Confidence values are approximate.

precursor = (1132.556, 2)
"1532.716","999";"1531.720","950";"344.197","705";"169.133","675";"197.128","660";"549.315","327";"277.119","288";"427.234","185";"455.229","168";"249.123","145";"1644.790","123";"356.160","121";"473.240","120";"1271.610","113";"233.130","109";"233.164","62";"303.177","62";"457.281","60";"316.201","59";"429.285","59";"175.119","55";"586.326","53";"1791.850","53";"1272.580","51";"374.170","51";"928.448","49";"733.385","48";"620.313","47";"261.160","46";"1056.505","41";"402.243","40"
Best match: EFPVFLPYSQQTYDFVAGR
How sure: 99%
Modifications: none; Elemental formula: C108H150N24O30; Calculated mass: 2263.0950 Da; Matched intensity: 92%; Cleavages seen: 12 of 18; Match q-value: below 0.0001; Precursor neutral mass: 2263.097 Da; Residues the ladder does not order: E1-F2, P7-Y8, S9-Q10, T12-D14, A17-G18
Assigned peaks:
"1532.716","999" y13 isotope;"1531.720","950" y13;"344.197","705" internal-FPV;"169.133","675" internal-PV-CO;"197.128","660" internal-PV;"549.315","327" y5;"277.119","288" b2;"427.234","185" n/a;"455.229","168" b4-H2O;"249.123","145" a2;"1644.790","123" y14;"356.160","121" b3-H2O;"473.240","120" b4;"1271.610","113" y11;"233.130","109" n/a;"233.164","62" internal-FL-CO;"303.177","62" y3;"457.281","60" internal-PVFL;"316.201","59" n/a;"429.285","59" n/a;"175.119","55" y1;"586.326","53" n/a;"1791.850","53" y15;"1272.580","51" n/a;"374.170","51" b3;"928.448","49" y8;"733.385","48" b6;"620.313","47" b5;"261.160","46" internal-FL;"1056.505","41" y9;"402.243","40" y4

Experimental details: In terms of species, the sample is from Microbacterium sp. LEw-1055. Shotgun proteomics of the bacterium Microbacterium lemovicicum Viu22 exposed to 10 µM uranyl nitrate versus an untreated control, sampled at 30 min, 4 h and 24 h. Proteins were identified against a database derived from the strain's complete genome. Enzymatic digestion was performed using trypsin. MS used: Q Exactive HF.